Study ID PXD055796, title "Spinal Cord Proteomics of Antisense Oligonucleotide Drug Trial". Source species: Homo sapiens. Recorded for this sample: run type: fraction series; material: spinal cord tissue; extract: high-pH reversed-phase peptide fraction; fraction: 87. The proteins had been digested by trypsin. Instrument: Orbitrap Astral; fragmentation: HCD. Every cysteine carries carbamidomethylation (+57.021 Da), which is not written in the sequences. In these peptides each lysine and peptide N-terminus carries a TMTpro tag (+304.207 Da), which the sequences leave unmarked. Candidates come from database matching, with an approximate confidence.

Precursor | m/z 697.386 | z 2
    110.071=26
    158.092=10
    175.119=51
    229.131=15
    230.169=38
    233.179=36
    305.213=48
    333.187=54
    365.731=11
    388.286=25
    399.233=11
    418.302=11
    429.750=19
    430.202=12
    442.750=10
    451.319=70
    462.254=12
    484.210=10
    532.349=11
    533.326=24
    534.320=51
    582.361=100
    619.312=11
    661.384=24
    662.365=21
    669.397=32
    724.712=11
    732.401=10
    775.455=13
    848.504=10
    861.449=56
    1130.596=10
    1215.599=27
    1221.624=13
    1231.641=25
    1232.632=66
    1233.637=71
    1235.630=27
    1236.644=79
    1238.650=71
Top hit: LDQ[+0.9840]LTANSAR (prob. 0.90)
Molecular formula: C52[13C]7H101N15[15N]2O21; Calculated monoisotopic mass: 1392.7533 Da; Intensity explained: 28%; Bond coverage: 6 of 9; From protein: Glial fibrillary acidic protein (GFAP, P14136); Taxon: Homo sapiens; Observed mass: 1392.757 Da
Fragment assignments:
    110.071=26 = unassigned
    158.092=10 = y1-NH3
    175.119=51 = y1
    229.131=15 = y2-NH3
    230.169=38 = unassigned
    233.179=36 = unassigned
    305.213=48 = intact tag
    333.187=54 = y3
    365.731=11 = unassigned
    388.286=25 = unassigned
    399.233=11 = unassigned
    418.302=11 = b1
    429.750=19 = unassigned
    430.202=12 = y4-NH3
    442.750=10 = unassigned
    451.319=70 = unassigned
    462.254=12 = unassigned
    484.210=10 = unassigned
    532.349=11 = unassigned
    533.326=24 = b2
    534.320=51 = unassigned
    582.361=100 = unassigned
    619.312=11 = y6
    661.384=24 = unassigned
    662.365=21 = b3
    669.397=32 = unassigned
    724.712=11 = unassigned
    732.401=10 = y7
    775.455=13 = b4
    848.504=10 = unassigned
    861.449=56 = y8
    1130.596=10 = b8-H2O
    1215.599=27 = unassigned
    1221.624=13 = unassigned
    1231.641=25 = unassigned
    1232.632=66 = unassigned
    1233.637=71 = unassigned
    1235.630=27 = unassigned
    1236.644=79 = unassigned
    1238.650=71 = unassigned